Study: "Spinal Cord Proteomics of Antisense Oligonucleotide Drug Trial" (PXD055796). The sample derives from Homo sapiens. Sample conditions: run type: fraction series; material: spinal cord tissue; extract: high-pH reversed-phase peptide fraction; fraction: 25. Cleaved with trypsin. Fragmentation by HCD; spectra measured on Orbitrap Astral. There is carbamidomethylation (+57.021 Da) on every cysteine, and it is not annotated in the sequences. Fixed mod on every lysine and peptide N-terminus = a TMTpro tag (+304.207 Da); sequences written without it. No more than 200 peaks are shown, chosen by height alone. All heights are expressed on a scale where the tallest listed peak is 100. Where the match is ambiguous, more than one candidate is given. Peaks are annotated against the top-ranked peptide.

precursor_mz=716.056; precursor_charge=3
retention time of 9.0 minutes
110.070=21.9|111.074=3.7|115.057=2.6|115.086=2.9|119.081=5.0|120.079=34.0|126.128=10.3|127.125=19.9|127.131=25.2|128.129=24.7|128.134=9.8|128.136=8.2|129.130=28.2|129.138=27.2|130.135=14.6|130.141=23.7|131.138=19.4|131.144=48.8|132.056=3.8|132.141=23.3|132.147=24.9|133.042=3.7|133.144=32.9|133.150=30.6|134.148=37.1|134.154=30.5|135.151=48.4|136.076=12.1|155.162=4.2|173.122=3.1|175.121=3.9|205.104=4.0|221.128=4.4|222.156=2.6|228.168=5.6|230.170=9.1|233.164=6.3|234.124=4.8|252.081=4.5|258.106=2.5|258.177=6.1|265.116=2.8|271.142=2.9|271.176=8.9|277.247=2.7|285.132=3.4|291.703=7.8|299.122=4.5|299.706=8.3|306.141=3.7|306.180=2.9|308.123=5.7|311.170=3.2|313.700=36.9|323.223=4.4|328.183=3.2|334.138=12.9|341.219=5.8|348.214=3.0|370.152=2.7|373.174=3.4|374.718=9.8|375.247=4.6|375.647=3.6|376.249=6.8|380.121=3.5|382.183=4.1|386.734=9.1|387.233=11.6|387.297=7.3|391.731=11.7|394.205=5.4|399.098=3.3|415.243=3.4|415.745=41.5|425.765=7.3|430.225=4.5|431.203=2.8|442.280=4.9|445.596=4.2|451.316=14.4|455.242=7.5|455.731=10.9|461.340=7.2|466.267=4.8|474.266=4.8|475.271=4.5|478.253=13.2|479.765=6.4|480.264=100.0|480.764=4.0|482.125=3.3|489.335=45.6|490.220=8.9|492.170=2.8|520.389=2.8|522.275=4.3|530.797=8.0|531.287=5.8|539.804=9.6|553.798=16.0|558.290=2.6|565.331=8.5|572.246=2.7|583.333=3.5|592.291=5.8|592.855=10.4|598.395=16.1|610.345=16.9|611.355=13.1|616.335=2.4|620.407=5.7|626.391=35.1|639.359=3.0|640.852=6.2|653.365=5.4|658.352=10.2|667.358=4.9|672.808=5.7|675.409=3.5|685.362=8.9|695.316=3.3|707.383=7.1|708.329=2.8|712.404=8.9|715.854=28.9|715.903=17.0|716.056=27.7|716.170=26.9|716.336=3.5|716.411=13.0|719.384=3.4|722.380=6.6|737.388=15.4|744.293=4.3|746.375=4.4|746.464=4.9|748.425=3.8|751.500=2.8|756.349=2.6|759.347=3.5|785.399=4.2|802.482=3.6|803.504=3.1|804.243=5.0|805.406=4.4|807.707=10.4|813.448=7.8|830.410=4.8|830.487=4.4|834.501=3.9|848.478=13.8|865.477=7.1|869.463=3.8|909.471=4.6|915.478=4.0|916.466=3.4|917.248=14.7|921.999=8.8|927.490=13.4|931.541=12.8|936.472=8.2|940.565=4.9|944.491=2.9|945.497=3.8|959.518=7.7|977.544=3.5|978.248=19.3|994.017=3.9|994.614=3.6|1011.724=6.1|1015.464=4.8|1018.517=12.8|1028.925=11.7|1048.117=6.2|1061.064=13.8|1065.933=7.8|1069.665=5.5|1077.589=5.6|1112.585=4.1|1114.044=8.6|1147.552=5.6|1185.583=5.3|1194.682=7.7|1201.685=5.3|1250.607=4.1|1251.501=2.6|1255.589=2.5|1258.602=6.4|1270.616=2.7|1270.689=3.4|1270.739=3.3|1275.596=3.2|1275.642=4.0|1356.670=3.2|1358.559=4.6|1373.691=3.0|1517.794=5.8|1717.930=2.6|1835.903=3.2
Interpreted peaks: 451.316 = y1+ | 306.180 = y2++ | 712.404 = y3+ | 813.448 = y4+ | 927.490 = y5+ | 1373.691 = y9+ | 376.249 = b1+ | 489.335 = b2+ | 626.391 = b3+ | 313.700 = b3++ | 387.233 = b4++ | 830.487 = b5+ | 415.745 = b5++ | 959.518 = b6+ | 480.264 = b6++ | 553.798 = b7++ | 610.345 = b8++ | 667.358 = b9++ | 909.471 = y5-H2O+ | 455.242 = y5-H2O++ | 455.731 = y5-NH3++ | 1356.670 = y9-NH3+ | 1201.685 = b8-H2O+ | 658.352 = b9-H2O++ | 1517.794 = b11-H2O+ | 461.340 = a2+ | 598.395 = a3+ | 802.482 = a5+ | 716.056 = p+++ | 285.132 = internal-HF | 334.138 = internal-FGE | 430.225 = internal-LNTT | 110.070 = imm. H | 120.079 = imm. F | 133.042 = imm. C(cam) | 126.128 = tag reporter | 127.125 = tag reporter | 127.131 = tag reporter | 128.129 = tag reporter | 128.134 = tag reporter | 128.136 = tag reporter | 129.130 = tag reporter | 129.138 = tag reporter | 130.135 = tag reporter | 130.141 = tag reporter | 131.138 = tag reporter | 131.144 = tag reporter | 132.141 = tag reporter | 132.147 = tag reporter | 133.144 = tag reporter | 133.150 = tag reporter | 134.148 = tag reporter | 134.154 = tag reporter | 135.151 = tag reporter | 111.074 = imm. H isotope | 480.764 = b6++ isotope
Best match: ALHFGEFLNTTCK [confident, 99%]
Monoisotopic mass: 2145.1538 Da
Protein: Maestro heat-like repeat-containing protein family member 1 (MROH1, Q8NDA8)
Precursor neutral mass: 2145.146 Da